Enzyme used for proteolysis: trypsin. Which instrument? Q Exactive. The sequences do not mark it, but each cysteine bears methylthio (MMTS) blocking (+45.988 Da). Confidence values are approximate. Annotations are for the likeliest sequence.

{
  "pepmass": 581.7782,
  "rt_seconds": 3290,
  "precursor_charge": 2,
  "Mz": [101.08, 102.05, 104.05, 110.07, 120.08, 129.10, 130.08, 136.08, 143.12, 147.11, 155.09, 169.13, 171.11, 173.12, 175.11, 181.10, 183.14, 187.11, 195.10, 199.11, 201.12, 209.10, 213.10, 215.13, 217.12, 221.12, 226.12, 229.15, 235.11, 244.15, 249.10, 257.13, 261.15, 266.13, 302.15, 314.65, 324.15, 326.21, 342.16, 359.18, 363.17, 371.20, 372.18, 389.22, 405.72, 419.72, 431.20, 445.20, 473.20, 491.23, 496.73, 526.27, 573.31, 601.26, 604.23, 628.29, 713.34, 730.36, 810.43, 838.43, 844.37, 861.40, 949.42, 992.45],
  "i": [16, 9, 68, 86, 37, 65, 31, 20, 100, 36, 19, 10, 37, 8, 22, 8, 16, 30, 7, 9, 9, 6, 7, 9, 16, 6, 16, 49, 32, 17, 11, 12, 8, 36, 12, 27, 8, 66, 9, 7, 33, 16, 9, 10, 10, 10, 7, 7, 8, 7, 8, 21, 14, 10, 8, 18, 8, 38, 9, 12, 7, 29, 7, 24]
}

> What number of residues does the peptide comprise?
10 residues in total.

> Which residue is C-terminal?
Lysine [K].

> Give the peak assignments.
389.22 y3, 526.27 y4, 730.36 y6, 861.40 y7, 431.20 y7^2, 992.45 y8, 496.73 y8^2, 302.15 b3, 713.34 y6-NH3, 844.37 y7-NH3, 143.12 a2, 342.16 int. GFH, 473.20 int. MGFH, 104.05 immonium M, 110.07 immonium H, 120.08 immonium F

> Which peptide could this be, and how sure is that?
{"GIMMGFHQNK": 0.99}

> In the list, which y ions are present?
y3, y4, y6, y7 and y8.

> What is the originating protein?
Aryl-sulfate sulfotransferase (E7R33_04650, A0A5T1CZA2), residues 231 to 240 (not unique: other genes encoding it, 11).

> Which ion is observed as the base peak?
m/z 143.12 = a2; the first 2 residues (GI), charge 1+, minus CO.

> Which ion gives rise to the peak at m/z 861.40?
The peak at m/z 861.40 belongs to y7, i.e. the last 7 residues (MGFHQNK), charge 1+.